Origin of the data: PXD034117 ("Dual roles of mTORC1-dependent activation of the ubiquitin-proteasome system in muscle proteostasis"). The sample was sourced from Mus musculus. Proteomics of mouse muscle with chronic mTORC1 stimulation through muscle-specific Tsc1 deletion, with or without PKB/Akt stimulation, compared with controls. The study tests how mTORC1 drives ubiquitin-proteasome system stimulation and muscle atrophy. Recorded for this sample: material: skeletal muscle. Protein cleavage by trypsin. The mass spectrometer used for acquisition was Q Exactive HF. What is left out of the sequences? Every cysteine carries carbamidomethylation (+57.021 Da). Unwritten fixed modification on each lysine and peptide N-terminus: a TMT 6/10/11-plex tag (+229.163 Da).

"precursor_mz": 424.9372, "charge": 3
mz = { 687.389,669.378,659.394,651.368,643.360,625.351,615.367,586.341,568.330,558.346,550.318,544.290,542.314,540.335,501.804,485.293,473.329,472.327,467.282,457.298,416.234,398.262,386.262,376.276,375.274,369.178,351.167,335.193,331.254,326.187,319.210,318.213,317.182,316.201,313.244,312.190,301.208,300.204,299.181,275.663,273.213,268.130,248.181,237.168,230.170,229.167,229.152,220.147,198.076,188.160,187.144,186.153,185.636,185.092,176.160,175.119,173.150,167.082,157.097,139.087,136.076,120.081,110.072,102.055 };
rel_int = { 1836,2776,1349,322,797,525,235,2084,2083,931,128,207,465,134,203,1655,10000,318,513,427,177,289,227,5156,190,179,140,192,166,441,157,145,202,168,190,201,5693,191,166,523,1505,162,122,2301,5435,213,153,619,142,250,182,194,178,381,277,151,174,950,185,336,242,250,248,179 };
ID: APSTTIPK, near certain, 99%
PTMs: only the fixed ones | Molecular formula: C52[13C]8H103N11[15N]2O16 | Error: +3.4 ppm | Intensity explained: 81% | Protein's organism: Mus musculus
Peaks accounted for: int. PS-CO = 157.097; int. PS-H2O = 167.082; int. PS = 185.092; whole tag = 230.170; y2²⁺ = 237.168; a1 = 273.213; b1 = 301.208; int. TIP = 312.190; y1 = 376.276; b2 = 398.262; a3 = 457.298; b3-H2O = 467.282; y2 = 473.329; b3 = 485.293; a4 = 558.346; b4-H2O = 568.330; b4 = 586.341; a5 = 659.394; b5-H2O = 669.378; b5 = 687.389